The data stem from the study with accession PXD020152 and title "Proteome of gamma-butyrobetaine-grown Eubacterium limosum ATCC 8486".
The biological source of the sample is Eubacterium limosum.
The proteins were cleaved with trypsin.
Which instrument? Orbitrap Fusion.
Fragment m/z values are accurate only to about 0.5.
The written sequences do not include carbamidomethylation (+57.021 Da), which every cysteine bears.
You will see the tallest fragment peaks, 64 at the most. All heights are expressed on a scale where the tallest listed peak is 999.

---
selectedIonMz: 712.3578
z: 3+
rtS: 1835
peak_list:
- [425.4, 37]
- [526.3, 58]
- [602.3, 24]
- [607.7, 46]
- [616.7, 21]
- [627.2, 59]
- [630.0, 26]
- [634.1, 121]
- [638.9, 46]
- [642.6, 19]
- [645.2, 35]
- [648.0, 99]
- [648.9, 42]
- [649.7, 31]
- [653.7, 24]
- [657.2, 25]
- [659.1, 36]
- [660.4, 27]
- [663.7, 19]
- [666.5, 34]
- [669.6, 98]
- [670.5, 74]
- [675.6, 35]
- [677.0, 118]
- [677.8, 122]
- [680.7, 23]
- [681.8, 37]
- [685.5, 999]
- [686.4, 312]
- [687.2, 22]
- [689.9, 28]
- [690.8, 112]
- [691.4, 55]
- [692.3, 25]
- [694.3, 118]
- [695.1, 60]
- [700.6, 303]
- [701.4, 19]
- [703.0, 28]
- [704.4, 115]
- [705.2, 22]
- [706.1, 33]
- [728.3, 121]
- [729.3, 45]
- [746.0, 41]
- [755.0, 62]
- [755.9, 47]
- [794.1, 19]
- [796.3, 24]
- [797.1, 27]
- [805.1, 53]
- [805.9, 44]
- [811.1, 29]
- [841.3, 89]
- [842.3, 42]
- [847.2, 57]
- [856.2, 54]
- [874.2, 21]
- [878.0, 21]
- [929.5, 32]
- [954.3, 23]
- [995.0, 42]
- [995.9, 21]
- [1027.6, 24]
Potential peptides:
1. EHKPDIVGMSSLLTTTM[+15.9949]MK 70%
2. EHKPDIVGMSSLLTTTMM[+15.9949]K 30%
The peaks do not settle the modification site.
Precursor neutral mass: 2134.052 Da
Peaks accounted for under the best match:
y_4+ 526.3
y_5+ 627.2
b_12++ 648.0
y_18+++ 669.6
b_13++ 704.4
y_6+ 728.3
y_6+ M+1 729.3
y_7+ 841.3
y_7+ M+1 842.3